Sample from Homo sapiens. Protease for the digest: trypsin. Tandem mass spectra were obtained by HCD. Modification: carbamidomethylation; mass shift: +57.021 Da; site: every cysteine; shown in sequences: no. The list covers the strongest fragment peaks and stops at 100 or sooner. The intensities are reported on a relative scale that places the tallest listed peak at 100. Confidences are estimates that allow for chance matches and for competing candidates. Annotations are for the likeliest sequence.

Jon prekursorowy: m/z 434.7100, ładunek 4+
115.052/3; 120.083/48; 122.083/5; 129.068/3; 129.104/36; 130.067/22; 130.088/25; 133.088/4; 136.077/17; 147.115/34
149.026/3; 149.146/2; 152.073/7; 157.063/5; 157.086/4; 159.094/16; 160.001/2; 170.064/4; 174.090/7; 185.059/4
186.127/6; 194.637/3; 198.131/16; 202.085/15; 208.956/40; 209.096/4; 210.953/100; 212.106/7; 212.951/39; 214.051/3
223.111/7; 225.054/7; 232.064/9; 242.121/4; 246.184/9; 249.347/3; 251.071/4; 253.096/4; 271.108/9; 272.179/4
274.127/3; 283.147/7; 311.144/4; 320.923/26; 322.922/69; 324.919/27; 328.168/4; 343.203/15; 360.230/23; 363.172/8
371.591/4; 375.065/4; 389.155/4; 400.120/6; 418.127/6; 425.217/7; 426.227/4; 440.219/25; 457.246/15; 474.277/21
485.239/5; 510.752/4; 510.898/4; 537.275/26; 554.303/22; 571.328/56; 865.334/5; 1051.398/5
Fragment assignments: 147.115 -> y1 +K; 246.184 -> y2 +V; 360.230 -> y3 +N; 474.277 -> y4 +N; 571.328 -> y5 +P; 157.063 -> b1 +[Acetyl]-N; 129.104 -> y1-H2O; 130.088 -> y1-NH3; 343.203 -> y3-NH3; 457.246 -> y4-NH3; 554.303 -> y5-NH3; 129.068 -> a1; 328.168 -> int(NNV); 425.217 -> int(PNNV); 120.083 -> imm. F; 159.094 -> imm. W
Proposed peptides:
1. [Acetyl]-NSSCFVEWIPNNVK (prob. 90%)
Formula: C77H114N20O24S
Explained intensity: 36%
Bond coverage: 6 of 13
Taxon: Homo sapiens
Observed mass: 1734.811 Da
Residues the ladder does not order: S2-I9